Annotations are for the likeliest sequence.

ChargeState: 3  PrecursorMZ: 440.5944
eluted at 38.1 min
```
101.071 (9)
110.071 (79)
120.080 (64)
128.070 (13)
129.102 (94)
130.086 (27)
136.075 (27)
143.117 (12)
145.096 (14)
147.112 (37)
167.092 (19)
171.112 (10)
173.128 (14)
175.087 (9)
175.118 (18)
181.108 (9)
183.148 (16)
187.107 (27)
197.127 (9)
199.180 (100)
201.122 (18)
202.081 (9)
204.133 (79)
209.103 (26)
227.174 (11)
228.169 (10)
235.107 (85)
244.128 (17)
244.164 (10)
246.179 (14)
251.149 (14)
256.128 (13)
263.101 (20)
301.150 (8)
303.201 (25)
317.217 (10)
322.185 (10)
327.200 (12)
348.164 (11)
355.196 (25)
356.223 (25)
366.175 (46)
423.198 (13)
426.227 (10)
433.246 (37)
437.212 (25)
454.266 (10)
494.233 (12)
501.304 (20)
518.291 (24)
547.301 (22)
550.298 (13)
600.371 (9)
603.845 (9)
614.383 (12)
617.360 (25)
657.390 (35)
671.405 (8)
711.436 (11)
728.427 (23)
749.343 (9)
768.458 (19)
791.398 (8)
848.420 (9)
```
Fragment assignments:
147.112 → y1
246.179 → y2
173.128 → y3^2+
600.371 → y6
671.405 → y7
433.246 → y8^2+
547.301 → y10^2+
603.845 → y11^2+
227.174 → b2
129.102 → y1-18
130.086 → y1-17
228.169 → y2-18
327.200 → y7-18^2+
199.180 → a2
256.128 → internal APS
355.196 → internal PSAV
423.198 → internal DLH[+57.0215]
454.266 → internal PSAVV
494.233 → internal DLH[+57.0215]A
110.071 → imm(H)
Top hit: LIDLH[+57.0215]APSAVVK
ID confidence: uncertain
Precursor neutral mass: 1318.761 Da

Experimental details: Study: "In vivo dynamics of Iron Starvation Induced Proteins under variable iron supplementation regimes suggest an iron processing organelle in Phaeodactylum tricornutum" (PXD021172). Sampled organism(s): Phaeodactylum tricornutum. Experimental condition: material: cells. Proteolytic enzyme: trypsin. Recorded on Q Exactive Plus.